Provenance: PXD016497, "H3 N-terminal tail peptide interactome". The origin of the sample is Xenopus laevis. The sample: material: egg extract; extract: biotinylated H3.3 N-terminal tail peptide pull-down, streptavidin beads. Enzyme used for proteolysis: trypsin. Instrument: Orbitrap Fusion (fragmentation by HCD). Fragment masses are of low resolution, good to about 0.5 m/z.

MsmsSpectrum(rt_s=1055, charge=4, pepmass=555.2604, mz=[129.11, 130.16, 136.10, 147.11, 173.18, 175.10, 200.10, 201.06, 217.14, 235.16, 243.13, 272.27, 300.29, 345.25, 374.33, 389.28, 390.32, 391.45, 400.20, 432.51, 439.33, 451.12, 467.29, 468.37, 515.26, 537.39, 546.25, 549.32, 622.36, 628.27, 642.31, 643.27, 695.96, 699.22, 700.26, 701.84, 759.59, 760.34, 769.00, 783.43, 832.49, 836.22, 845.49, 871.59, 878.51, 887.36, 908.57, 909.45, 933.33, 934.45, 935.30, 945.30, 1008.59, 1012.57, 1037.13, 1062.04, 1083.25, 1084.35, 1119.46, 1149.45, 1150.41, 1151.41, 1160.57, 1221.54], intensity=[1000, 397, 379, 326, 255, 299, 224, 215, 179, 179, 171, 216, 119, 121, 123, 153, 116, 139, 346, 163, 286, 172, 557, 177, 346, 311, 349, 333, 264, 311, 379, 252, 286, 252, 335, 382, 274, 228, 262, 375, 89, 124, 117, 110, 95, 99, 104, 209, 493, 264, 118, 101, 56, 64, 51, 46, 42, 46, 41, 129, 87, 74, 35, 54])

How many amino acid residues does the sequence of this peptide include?
Its length is 19 residues.

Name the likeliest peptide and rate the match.
RDQIEGPTTASEPYEHMTR
How sure: 0.99

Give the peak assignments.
{"129.11": "a(1)", "467.29": "y(7)++", "933.33": "y(7)", "136.10": "imm. Y", "642.31": "b(5)", "400.20": "b(3)", "175.10": "y(1)", "934.45": "y(7) isotope", "699.22": "b(6)", "760.34": "y(13)++", "272.27": "b(2)", "389.28": "y(3)-H2O", "1149.45": "y(9)", "836.22": "y(6)", "1150.41": "y(9) isotope"}